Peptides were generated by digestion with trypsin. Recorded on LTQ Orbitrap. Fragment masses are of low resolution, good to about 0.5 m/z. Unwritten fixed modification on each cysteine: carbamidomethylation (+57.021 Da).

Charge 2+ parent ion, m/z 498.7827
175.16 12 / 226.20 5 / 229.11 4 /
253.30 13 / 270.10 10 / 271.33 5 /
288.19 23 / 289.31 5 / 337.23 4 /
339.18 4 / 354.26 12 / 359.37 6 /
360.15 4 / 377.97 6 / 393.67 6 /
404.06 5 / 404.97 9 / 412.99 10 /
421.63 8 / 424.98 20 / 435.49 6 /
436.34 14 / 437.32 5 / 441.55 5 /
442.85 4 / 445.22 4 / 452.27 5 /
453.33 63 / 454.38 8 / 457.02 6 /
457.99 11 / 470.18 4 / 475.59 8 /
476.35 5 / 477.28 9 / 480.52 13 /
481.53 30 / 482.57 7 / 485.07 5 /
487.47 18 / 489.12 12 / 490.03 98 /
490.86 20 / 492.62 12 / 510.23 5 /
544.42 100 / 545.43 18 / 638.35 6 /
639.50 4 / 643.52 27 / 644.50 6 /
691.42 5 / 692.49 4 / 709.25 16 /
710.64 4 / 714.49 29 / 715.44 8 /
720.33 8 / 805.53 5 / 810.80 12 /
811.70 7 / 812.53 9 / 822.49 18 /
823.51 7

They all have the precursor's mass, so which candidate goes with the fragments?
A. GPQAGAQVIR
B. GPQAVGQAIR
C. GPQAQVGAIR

B, which is GPQAVGQAIR. b and y ions that find a matching peak: 10 for A, 15 for B and 12 for C.

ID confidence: 0.99
Fragment annotation: {"y1": 175.16, "y2": 288.19, "b4-NH3": 337.23, "b4": 354.26, "y3": 359.37, "b5-NH3": 436.34, "b5-NH3 isotope": 437.32, "b5": 453.33, "b5 isotope": 454.38, "y4": 487.47, "precursor-H2O++": 490.03, "y5": 544.42, "y5 isotope": 545.43, "b7": 638.35, "y6": 643.52, "y6 isotope": 644.50, "b8-H2O": 691.42, "y7": 714.49, "y7 isotope": 715.44, "b9-NH3": 805.53, "b9": 822.49, "b9 isotope": 823.51}